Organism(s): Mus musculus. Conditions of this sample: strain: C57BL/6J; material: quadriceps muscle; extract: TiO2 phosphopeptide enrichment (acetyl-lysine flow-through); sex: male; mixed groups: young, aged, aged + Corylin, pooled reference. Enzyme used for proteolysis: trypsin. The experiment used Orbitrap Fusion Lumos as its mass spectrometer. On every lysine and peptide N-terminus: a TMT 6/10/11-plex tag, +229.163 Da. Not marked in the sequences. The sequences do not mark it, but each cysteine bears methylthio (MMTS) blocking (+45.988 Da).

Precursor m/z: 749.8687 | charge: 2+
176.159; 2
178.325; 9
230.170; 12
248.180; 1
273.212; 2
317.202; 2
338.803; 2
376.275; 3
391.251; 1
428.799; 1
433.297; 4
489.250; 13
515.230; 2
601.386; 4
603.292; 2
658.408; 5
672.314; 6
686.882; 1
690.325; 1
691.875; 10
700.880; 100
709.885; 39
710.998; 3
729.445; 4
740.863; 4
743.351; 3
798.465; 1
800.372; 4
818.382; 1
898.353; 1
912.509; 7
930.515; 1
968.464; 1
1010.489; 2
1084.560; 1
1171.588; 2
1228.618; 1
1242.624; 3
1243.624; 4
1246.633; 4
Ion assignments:
376.275	y1+ +K
433.297	y2+ +G
601.386	y4+ +PA
658.408	y5+ +G
729.445	y6+ +A
1010.489	y9+ +GGS[+79.9663]
317.202	b1+ +S
489.250	b3+ +GD
603.292	b5+ +GG
898.353	b8+ +S[+79.9663]AG
798.465	y7-H3PO4+
912.509	y9-H3PO4+
1084.560	y11-H3PO4+
672.314	b6-H3PO4+
743.351	b7-H3PO4+
800.372	b8-H3PO4+
968.464	b10-H3PO4+
700.880	parent-H3PO4++
740.863	parent-H2O++
230.170	cleaved tag
Rank 1: SGDGGS[+79.9663]AGPAGK (confidence 0.99)
Chemical formula: C53[13C]8H102N15[15N]2O24P | Calculated mass: 1497.7230 Da | Precursor mass error: -0.1 ppm | Bond coverage: 8 of 11 | Taxon: Mus musculus | Observed mass: 1497.723 Da | Residues the ladder does not order: G2-D3, P9-A10